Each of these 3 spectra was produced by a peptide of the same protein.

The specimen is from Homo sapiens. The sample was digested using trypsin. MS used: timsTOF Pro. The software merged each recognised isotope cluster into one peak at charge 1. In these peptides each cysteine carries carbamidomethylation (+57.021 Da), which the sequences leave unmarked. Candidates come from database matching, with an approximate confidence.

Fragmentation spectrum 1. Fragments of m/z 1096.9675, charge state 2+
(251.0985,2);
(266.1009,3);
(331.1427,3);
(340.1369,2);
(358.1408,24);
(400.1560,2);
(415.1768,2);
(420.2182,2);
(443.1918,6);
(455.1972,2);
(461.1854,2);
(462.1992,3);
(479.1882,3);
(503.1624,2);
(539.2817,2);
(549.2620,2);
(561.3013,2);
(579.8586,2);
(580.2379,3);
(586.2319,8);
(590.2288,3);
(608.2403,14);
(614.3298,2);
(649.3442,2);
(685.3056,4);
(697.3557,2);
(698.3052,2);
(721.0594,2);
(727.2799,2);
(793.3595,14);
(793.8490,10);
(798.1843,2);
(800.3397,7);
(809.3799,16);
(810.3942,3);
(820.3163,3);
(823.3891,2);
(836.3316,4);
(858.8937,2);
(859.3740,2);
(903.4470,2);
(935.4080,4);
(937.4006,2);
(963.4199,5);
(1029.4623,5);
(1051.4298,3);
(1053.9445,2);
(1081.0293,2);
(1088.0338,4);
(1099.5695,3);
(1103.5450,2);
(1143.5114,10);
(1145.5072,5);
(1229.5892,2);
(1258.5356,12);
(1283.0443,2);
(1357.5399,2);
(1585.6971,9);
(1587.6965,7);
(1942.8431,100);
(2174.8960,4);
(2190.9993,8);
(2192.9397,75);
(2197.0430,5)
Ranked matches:
  SYPMEPMVN[+0.9840]GGGYPYESASR (99%)
Labelled peaks: y4 at 420.22, y5 +E at 549.26, y7 +PY at 809.38, y9 +GY at 1029.46, y11 +GG at 1143.51, y12 +N[+0.9840] at 1258.54, y15 +PMV at 1585.70, y15++ at 793.36, y18 +PME at 1942.84, b2 +SY at 251.10, b4 +PM at 479.19, b5 +E at 608.24, b7 +PM at 836.33, b8 +V at 935.41, y18-NH3++ at 963.42, b4-H2O at 461.19, b5-H2O at 590.23, prec at 2192.94, internal PME at 358.14, internal PMEP at 455.20, internal PMEPMV at 685.31

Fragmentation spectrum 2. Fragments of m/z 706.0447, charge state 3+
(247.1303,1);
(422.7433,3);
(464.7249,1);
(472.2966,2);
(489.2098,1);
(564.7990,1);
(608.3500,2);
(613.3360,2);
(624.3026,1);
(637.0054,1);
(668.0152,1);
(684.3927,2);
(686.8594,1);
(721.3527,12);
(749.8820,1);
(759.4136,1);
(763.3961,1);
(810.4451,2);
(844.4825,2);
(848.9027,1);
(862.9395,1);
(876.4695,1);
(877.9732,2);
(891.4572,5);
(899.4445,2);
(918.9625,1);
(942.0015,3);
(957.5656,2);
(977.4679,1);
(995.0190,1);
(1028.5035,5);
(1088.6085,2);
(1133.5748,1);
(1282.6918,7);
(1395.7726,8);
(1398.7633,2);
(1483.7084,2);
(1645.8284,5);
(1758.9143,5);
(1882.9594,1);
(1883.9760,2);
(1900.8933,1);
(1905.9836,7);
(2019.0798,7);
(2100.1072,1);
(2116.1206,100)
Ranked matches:
  PLFLHHVIMHGIPNFESK (99%)
Labelled peaks: y5 at 624.30, y6 +P at 721.35, y8 +GI at 891.46, y9 +H at 1028.50, y14 at 1645.83, y15 +L at 1758.91, y16 +F at 1905.98, y17 +L at 2019.08, b5 at 608.35, b7 +HV at 844.48, b7++ at 422.74, b8 +I at 957.57, b9 +M at 1088.61, b10++ +H at 613.34, b11 +G at 1282.69, b12 +I at 1395.77, b16 at 1882.96, b16++ at 942.00, prec at 2116.12, b16 isotope at 1883.98

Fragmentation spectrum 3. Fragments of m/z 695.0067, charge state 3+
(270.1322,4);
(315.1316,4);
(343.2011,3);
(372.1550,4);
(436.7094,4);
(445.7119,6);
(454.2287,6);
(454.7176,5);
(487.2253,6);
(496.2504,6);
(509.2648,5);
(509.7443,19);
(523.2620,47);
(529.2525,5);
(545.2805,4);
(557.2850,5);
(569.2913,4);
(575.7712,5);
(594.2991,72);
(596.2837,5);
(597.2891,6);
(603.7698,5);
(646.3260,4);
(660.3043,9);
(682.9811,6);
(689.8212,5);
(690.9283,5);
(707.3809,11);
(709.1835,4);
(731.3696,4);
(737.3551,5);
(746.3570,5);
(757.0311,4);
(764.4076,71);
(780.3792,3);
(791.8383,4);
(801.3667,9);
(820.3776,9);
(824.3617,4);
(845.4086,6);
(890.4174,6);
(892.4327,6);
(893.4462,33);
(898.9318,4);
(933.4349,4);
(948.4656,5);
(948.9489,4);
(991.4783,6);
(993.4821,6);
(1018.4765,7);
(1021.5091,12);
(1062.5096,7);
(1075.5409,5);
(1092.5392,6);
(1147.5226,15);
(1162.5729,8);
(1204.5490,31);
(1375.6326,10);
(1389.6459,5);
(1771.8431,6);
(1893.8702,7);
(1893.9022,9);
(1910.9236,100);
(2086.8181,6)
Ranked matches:
  TAPMRPSYSAQEGLAGYQR (99%)
Labelled peaks: y4 at 523.26, y5 +A at 594.30, y6 +L at 707.38, y7 +G at 764.41, y8 +E at 893.45, y9 +Q at 1021.51, y10 +A at 1092.54, y17 at 1910.92, b5 at 557.29, b9 at 991.48, b10 +A at 1062.51, b12++ +QE at 660.30, y16-NH3++ at 898.93, y17-NH3 at 1893.90, b9-H2O++ at 487.23, internal QEG at 315.13

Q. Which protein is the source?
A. Tensin-1 (TNS1, Q9HBL0).